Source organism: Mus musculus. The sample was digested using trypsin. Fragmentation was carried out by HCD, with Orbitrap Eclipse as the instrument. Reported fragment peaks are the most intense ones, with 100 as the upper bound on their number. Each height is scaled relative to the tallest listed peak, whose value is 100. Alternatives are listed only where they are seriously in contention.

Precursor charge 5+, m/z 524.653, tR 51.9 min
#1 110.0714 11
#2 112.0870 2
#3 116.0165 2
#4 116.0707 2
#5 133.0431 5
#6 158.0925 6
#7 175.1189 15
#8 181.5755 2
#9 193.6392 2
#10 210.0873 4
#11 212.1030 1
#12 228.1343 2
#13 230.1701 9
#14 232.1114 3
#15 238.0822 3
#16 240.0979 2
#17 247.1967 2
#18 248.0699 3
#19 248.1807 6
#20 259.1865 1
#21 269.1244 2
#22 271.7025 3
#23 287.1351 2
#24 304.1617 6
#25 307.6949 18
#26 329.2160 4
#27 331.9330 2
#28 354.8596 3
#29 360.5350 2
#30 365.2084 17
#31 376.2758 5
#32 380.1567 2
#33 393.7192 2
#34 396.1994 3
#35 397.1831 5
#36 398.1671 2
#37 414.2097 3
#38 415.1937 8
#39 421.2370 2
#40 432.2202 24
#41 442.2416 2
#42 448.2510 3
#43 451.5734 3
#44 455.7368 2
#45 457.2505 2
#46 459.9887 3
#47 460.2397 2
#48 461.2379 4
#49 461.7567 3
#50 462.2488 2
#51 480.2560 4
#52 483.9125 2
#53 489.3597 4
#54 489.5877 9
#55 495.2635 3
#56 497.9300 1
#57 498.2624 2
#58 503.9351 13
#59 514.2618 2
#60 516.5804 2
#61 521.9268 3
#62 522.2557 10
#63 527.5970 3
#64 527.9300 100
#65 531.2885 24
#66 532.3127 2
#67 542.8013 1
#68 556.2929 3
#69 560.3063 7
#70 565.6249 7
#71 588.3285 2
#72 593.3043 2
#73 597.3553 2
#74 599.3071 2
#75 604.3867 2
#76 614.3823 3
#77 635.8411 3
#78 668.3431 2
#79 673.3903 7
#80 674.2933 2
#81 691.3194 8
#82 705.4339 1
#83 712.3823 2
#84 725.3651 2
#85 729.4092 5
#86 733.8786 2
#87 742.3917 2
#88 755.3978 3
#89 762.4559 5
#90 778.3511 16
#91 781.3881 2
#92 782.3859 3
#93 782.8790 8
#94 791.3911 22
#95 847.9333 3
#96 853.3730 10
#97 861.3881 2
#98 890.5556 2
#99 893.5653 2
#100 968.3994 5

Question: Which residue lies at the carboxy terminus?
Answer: R, that is, arginine.

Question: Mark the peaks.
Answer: 175.12: y1 +R; 304.16: y2 +E; 432.22: y3 +Q; 531.29: y4 +V; 691.32: y5 +C[+57.0215]; 778.35: y6 +S; 193.64: b1++ +[+229.1629]-R; 614.38: b3 +ID; 307.69: b3++; 729.41: b4 +D; 365.21: b4++; 393.72: b5++ +G; 462.25: b6++ +H; 360.54: b7+++ +R; 451.57: b9+++ +LC[+57.0215]; 733.88: b10++ +N; 489.59: b10+++; 791.39: b11++ +D; 527.93: b11+++; 847.93: b12++ +L; 565.62: b12+++; 158.09: y1-NH3; 287.14: y2-NH3; 414.21: y3-H2O; 415.19: y3-NH3; 514.26: y4-NH3; 674.29: y5-NH3; 861.39: y7-CH4SO; 597.36: b3-NH3; 712.38: b4-NH3; 588.33: b8-NH3++; 668.34: b9-NH3++; 725.37: b10-NH3++; 782.39: b11-H2O++; 782.88: b11-NH3++; 228.13: int(VQ); 248.07: int(SC[+57.0215]); 110.07: H immonium; 112.09: R-NH3 immonium; 133.04: C(cam) immonium; 230.17: whole tag

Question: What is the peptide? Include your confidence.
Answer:
#1 [+229.1629]-RIDDGHRLC[+57.0215]NDLM[+15.9949]SC[+57.0215]VQER (99%)